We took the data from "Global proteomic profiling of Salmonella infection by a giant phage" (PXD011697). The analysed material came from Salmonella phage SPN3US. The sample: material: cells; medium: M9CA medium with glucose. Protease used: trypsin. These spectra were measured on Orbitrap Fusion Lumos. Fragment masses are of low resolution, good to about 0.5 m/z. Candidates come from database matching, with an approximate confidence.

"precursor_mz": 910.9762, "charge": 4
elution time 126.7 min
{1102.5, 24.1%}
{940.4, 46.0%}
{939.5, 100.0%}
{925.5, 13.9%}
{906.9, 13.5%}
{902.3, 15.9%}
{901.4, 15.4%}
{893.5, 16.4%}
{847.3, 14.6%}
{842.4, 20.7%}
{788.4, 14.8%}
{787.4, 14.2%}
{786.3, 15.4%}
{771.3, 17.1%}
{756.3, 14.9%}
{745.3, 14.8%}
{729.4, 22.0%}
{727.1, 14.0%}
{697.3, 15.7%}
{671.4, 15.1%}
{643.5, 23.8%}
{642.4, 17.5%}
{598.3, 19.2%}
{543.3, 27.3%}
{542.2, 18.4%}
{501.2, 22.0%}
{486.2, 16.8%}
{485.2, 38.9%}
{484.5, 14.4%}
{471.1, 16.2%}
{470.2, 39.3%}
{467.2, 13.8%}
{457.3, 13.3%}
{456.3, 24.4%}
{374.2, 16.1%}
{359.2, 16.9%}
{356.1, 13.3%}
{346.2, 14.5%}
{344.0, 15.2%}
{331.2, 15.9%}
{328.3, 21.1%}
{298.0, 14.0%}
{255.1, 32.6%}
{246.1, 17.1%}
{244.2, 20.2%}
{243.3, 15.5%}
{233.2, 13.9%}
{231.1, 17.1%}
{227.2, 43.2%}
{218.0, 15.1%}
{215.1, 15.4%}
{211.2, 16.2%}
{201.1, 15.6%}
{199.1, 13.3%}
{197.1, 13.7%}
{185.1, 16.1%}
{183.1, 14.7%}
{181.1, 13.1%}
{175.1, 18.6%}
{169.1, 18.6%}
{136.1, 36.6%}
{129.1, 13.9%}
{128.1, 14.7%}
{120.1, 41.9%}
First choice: [+42.0106]-IVTEIFDEVAEAHLIQPTFITEYPAEVSPLAR
ID confidence: probable
PTMs: acetylation on the N-terminus
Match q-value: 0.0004
Neutral mass: 3639.876 Da
Matched peaks:
{1102.5, 24.1%} = y10
{940.4, 46.0%} = y9+i
{939.5, 100.0%} = y9
{925.5, 13.9%} = ?
{906.9, 13.5%} = ?
{902.3, 15.9%} = ?
{901.4, 15.4%} = ?
{893.5, 16.4%} = ?
{847.3, 14.6%} = ?
{842.4, 20.7%} = y8 or b7-H2O
{788.4, 14.8%} = ?
{787.4, 14.2%} = ?
{786.3, 15.4%} = ?
{771.3, 17.1%} = y7
{756.3, 14.9%} = ?
{745.3, 14.8%} = b6
{729.4, 22.0%} = ?
{727.1, 14.0%} = ?
{697.3, 15.7%} = ?
{671.4, 15.1%} = ?
{643.5, 23.8%} = ?
{642.4, 17.5%} = y6
{598.3, 19.2%} = b5
{543.3, 27.3%} = y5
{542.2, 18.4%} = ?
{501.2, 22.0%} = ?
{486.2, 16.8%} = b4+i
{485.2, 38.9%} = b4
{484.5, 14.4%} = ?
{471.1, 16.2%} = ?
{470.2, 39.3%} = y9²⁺
{467.2, 13.8%} = b4-H2O
{457.3, 13.3%} = ?
{456.3, 24.4%} = y4
{374.2, 16.1%} = ?
{359.2, 16.9%} = y3
{356.1, 13.3%} = b3
{346.2, 14.5%} = ?
{344.0, 15.2%} = ?
{331.2, 15.9%} = ?
{328.3, 21.1%} = ?
{298.0, 14.0%} = ?
{255.1, 32.6%} = b2
{246.1, 17.1%} = y2
{244.2, 20.2%} = ?
{243.3, 15.5%} = ?
{233.2, 13.9%} = ?
{231.1, 17.1%} = ?
{227.2, 43.2%} = a2
{218.0, 15.1%} = ?
{215.1, 15.4%} = ?
{211.2, 16.2%} = ?
{201.1, 15.6%} = ?
{199.1, 13.3%} = ?
{197.1, 13.7%} = ?
{185.1, 16.1%} = ?
{183.1, 14.7%} = ?
{181.1, 13.1%} = ?
{175.1, 18.6%} = y1
{169.1, 18.6%} = ?
{136.1, 36.6%} = imm Y
{129.1, 13.9%} = ?
{128.1, 14.7%} = a1 or b2²⁺
{120.1, 41.9%} = imm F